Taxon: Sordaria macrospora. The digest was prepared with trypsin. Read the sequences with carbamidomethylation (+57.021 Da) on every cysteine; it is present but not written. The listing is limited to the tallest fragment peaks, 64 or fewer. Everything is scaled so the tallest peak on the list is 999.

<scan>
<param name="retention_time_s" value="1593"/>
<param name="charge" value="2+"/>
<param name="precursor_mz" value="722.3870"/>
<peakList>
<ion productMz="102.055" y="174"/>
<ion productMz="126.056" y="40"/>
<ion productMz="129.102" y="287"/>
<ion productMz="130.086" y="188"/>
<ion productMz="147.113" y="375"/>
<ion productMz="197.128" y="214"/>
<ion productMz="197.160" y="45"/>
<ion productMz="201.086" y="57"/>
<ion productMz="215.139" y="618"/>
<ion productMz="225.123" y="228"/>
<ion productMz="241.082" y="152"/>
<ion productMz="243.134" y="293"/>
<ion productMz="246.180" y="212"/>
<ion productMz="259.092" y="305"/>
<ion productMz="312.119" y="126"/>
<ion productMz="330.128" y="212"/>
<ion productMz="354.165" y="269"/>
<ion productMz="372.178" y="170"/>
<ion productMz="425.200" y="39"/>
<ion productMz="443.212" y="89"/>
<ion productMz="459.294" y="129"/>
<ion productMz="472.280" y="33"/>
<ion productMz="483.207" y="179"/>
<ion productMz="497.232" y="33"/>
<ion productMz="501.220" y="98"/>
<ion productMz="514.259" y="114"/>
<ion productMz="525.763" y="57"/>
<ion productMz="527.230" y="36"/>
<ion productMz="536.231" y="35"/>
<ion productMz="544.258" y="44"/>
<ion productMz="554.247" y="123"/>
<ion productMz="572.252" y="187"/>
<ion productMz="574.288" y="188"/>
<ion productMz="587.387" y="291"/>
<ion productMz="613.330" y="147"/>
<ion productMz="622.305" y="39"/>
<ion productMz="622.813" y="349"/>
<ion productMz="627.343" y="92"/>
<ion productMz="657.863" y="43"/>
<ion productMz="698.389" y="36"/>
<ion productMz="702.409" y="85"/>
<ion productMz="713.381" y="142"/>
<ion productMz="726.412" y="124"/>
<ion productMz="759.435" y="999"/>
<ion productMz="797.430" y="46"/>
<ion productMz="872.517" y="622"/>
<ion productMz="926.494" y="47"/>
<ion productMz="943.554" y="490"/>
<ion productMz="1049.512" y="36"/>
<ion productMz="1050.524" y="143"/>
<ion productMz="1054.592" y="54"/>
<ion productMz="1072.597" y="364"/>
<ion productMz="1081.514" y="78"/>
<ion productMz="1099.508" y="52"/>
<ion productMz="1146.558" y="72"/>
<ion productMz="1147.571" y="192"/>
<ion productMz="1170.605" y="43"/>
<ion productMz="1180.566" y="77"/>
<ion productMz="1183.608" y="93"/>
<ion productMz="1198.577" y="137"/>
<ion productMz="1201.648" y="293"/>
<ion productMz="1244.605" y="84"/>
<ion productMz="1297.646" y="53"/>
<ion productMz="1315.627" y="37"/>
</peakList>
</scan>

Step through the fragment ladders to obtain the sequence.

Precursor (2+) at m/z 722.3870: neutral mass 1442.759 Da.

Reading from the C-terminal end, the y series starts at water plus a proton (19.018):
y1 147.113: +128.095 = K
y2 246.180: +99.067 = V
y4 459.294: +213.114 = maybe G + R, or N + V; order not shown
y5 587.387: +128.093 = K
y6 702.409: +115.022 = D
y7 759.435: +57.026 = G
y8 872.517: +113.082 = L/I
y9 943.554: +71.037 = A
y10 1072.597: +129.043 = E
y11 1201.648: +129.051 = E
Between the last y ion and the whole peptide (MH+): 242.12 = maybe E + L/I, or K + N, or N + Q; order not shown

The b ions, taken from the N-terminus, build up from a proton (1.007):
b2 243.134: +242.127 = maybe E + L/I, or K + N; order not shown
b3 372.178: +129.044 = E
b4 501.220: +129.042 = E
b5 572.252: +71.032 = A
b 1099.508: +527.256 = an unread stretch
b 1198.577: +99.069 = V
b 1297.646: +99.069 = V
Step from the final b ion to the whole peptide (MH+ - H2O): 128.11 = K

Across the two ladders, b 1099.508 to the complement of y 459.294: 114.03 = N

Together the steps give <gap 242.127>EEALGDKNVVK, with each open stretch written as its mass. L = Leu or Ile.

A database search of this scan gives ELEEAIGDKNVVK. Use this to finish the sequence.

242.127 = EL (calculated 242.127)
Its calculated mass is 1442.762 Da, and the precursor gives 1442.759.

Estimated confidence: high
Marked peaks:
- y1, 147.11
- y2, 246.18
- y4, 459.29
- y5, 587.39
- y6, 702.41
- y7, 759.44
- y8, 872.52
- y9, 943.55
- y9^2+, 472.28
- y10, 1072.60
- y11, 1201.65
- y12^2+, 657.86
- b2, 243.13
- b3, 372.18
- b4, 501.22
- b5, 572.25
- b10, 1099.51
- b11, 1198.58
- b12, 1297.65
- y1-H2O, 129.10
- y1-NH3, 130.09
- y10-H2O, 1054.59
- b2-H2O, 225.12
- b3-H2O, 354.17
- b4-H2O, 483.21
- b5-H2O, 554.25
- b10-H2O, 1081.51
- b11-H2O, 1180.57
- a1, 102.06
- a2, 215.14
- a5, 544.26
- a11, 1170.61
- precursor-H2O^2+, 713.38
- int(EA), 201.09
- int(EE-H2O), 241.08
- int(EE), 259.09
- int(EEA-H2O), 312.12
- int(EEA), 330.13
- int(LEEA), 443.21